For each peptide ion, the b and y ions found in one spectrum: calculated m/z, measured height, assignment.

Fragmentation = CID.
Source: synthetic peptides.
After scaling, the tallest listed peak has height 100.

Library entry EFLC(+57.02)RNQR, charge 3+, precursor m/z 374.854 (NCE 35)
152.092 | 1 (y2²⁺)
175.119 | 4 (y1)
209.114 | 1 (y3²⁺)
277.118 | 1 (b2)
287.164 | 66 (y4²⁺)
303.178 | 2 (y2)
367.180 | 100 (y5²⁺)
390.202 | 1 (b3)
417.220 | 5 (y3)
423.722 | 30 (y6²⁺)
474.721 | 1 (b7²⁺)
497.256 | 1 (y7²⁺)
550.233 | 1 (b4)
573.322 | 1 (y4)
706.334 | 1 (b5)
733.352 | 1 (y5)
846.436 | 1 (y6)

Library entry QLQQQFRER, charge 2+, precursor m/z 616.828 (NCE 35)
175.119 | 15 (y1)
242.150 | 11 (b2)
304.162 | 24 (y2)
304.169 | 24 (y4²⁺)
368.198 | 11 (y5²⁺)
370.208 | 16 (b3)
432.228 | 10 (y6²⁺)
460.263 | 7 (y3)
465.251 | 3 (b7²⁺)
496.257 | 31 (y7²⁺)
498.267 | 8 (b4)
529.773 | 21 (b8²⁺)
552.799 | 17 (y8²⁺)
626.326 | 2 (b5)
735.390 | 10 (y5)
773.394 | 2 (b6)
863.448 | 11 (y6)
929.495 | 18 (b7)
991.507 | 9 (y7)
1058.538 | 100 (b8)
1104.591 | 9 (y8)

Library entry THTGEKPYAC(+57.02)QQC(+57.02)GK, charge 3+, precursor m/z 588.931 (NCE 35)
204.134 | 1 (y2)
239.114 | 20 (b2)
310.645 | 1 (y5²⁺)
340.162 | 3 (b3)
364.165 | 2 (y3)
376.190 | 1 (b7²⁺)
390.660 | 1 (y6²⁺)
397.183 | 1 (b4)
426.179 | 1 (y7²⁺)
457.722 | 1 (b8²⁺)
492.223 | 1 (y4)
493.241 | 2 (b9²⁺)
526.226 | 5 (b5)
556.237 | 8 (y9²⁺)
573.256 | 1 (b10²⁺)
620.282 | 7 (y5)
620.284 | 7 (y10²⁺)
637.285 | 1 (b11²⁺)
654.321 | 1 (b6)
684.805 | 1 (y11²⁺)
713.316 | 45 (y12²⁺)
751.373 | 1 (b7)
763.840 | 100 (y13²⁺)
780.313 | 4 (y6)
781.330 | 2 (b13²⁺)
809.840 | 3 (b14²⁺)
851.350 | 3 (y7)
914.437 | 1 (b8)
985.474 | 1 (b9)
1014.413 | 1 (y8)
1111.466 | 5 (y9)
1145.504 | 1 (b10)
1239.561 | 1 (y10)
1368.604 | 1 (y11)
1401.622 | 1 (b12)

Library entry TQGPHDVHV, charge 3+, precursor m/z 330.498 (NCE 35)
118.086 | 3 (y1)
128.076 | 1 (y2²⁺)
177.610 | 1 (y3²⁺)
230.114 | 19 (b2)
235.124 | 1 (y4²⁺)
255.145 | 1 (y2)
261.127 | 5 (b5²⁺)
287.135 | 1 (b3)
303.653 | 6 (y5²⁺)
318.640 | 19 (b6²⁺)
352.180 | 3 (y6²⁺)
354.214 | 4 (y3)
368.175 | 1 (b7²⁺)
380.690 | 100 (y7²⁺)
384.188 | 1 (b4)
436.704 | 24 (b8²⁺)
444.720 | 14 (y8²⁺)
469.241 | 5 (y4)
521.247 | 1 (b5)
606.299 | 1 (y5)
636.274 | 1 (b6)
735.342 | 1 (b7)
760.374 | 1 (y7)

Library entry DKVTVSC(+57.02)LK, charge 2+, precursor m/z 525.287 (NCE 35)
244.129 | 20 (b2)
254.133 | 1 (y4²⁺)
260.197 | 2 (y2)
272.160 | 2 (b5²⁺)
343.198 | 30 (b3)
354.191 | 1 (y6²⁺)
420.228 | 5 (y3)
444.245 | 8 (b4)
452.234 | 2 (b8²⁺)
467.773 | 36 (y8²⁺)
507.260 | 60 (y4)
543.314 | 12 (b5)
606.328 | 14 (y5)
630.346 | 3 (b6)
707.376 | 100 (y6)
790.376 | 3 (b7)
806.444 | 77 (y7)
903.460 | 13 (b8)

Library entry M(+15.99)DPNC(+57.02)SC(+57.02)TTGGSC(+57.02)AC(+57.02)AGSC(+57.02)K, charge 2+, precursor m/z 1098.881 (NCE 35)
394.175 | 1 (y3)
451.197 | 7 (y4)
474.165 | 2 (b4)
522.234 | 8 (y5)
529.197 | 2 (y10²⁺)
634.196 | 3 (b5)
658.755 | 1 (y13²⁺)
682.265 | 13 (y6)
721.228 | 4 (b6)
753.302 | 10 (y7)
862.302 | 1 (y16²⁺)
881.259 | 10 (b7)
913.332 | 17 (y8)
919.323 | 2 (y17²⁺)
967.850 | 100 (y18²⁺)
982.306 | 7 (b8)
1000.365 | 12 (y9)
1025.363 | 6 (y19²⁺)
1057.386 | 25 (y10)
1083.354 | 12 (b9)
1114.407 | 28 (y11)
1140.375 | 4 (b10)
1197.397 | 3 (b11)
1215.455 | 20 (y12)
1284.429 | 1 (b12)
1316.503 | 15 (y13)
1444.460 | 2 (b13)
1476.533 | 11 (y14)
1515.497 | 2 (b14)
1563.565 | 12 (y15)
1675.527 | 3 (b15)
1723.596 | 8 (y16)
1746.564 | 4 (b16)
1934.692 | 1 (y18)

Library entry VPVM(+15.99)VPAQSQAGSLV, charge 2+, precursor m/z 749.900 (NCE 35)
231.170 | 5 (y2)
296.197 | 4 (b3)
318.202 | 2 (y3)
375.224 | 5 (y4)
443.232 | 9 (b4)
446.261 | 13 (y5)
542.301 | 100 (b5)
574.320 | 6 (y6)
639.353 | 1 (b6)
661.352 | 18 (y7)
710.391 | 21 (b7)
789.410 | 10 (y8)
838.449 | 37 (b8)
860.447 | 1 (y9)
925.481 | 9 (b9)
957.500 | 84 (y10)
1053.540 | 32 (b10)
1056.568 | 2 (y11)
1124.577 | 23 (b11)
1181.598 | 9 (b12)
1203.604 | 6 (y12)
1268.630 | 19 (b13)
1381.714 | 1 (b14)
1399.725 | 1 (y14)

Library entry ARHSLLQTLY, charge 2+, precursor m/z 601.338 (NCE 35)
182.081 | 1 (y1)
228.146 | 3 (b2)
283.164 | 1 (b5²⁺)
295.165 | 5 (y2)
339.706 | 1 (b6²⁺)
365.204 | 2 (b3)
396.213 | 3 (y3)
403.735 | 9 (b7²⁺)
452.236 | 3 (b4)
454.259 | 54 (b8²⁺)
487.769 | 13 (y8²⁺)
510.801 | 100 (b9²⁺)
524.271 | 6 (y4)
565.320 | 11 (b5)
637.356 | 3 (y5)
678.405 | 18 (b6)
750.440 | 1 (y6)
806.463 | 20 (b7)
837.472 | 1 (y7)
907.511 | 11 (b8)
974.531 | 4 (y8)
1020.595 | 3 (b9)

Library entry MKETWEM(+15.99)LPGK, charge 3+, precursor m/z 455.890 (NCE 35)
147.113 | 2 (y1)
151.097 | 1 (y3²⁺)
195.096 | 1 (b3²⁺)
204.134 | 4 (y2)
260.143 | 7 (b2)
281.157 | 5 (y5²⁺)
301.187 | 46 (y3)
338.660 | 16 (b5²⁺)
345.678 | 8 (y6²⁺)
389.185 | 10 (b3)
403.181 | 24 (b6²⁺)
414.271 | 23 (y4)
438.718 | 17 (y7²⁺)
476.699 | 12 (b7²⁺)
489.242 | 3 (y8²⁺)
490.233 | 8 (b4)
533.241 | 9 (b8²⁺)
553.763 | 9 (y9²⁺)
561.307 | 48 (y5)
610.278 | 7 (b10²⁺)
617.810 | 100 (y10²⁺)
676.312 | 12 (b5)
690.349 | 25 (y6)
805.355 | 3 (b6)
876.428 | 1 (y7)
952.390 | 2 (b7)
977.476 | 1 (y8)
1065.474 | 1 (b8)
1106.519 | 1 (y9)

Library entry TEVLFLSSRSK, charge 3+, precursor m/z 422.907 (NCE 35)
147.113 | 1 (y1)
231.098 | 13 (b2)
234.145 | 1 (y2)
239.143 | 1 (y4²⁺)
282.659 | 1 (y5²⁺)
330.166 | 2 (b3)
339.201 | 1 (y6²⁺)
390.246 | 1 (y3)
412.735 | 5 (y7²⁺)
443.250 | 1 (b4)
469.277 | 16 (y8²⁺)
477.278 | 1 (y4)
518.811 | 100 (y9²⁺)
564.310 | 2 (y5)
583.332 | 7 (y10²⁺)
590.318 | 1 (b5)
677.394 | 1 (y6)
703.403 | 1 (b6)
790.435 | 1 (b7)
824.462 | 1 (y7)
877.467 | 1 (b8)
937.547 | 1 (y8)
1033.568 | 1 (b9)
1036.615 | 1 (y9)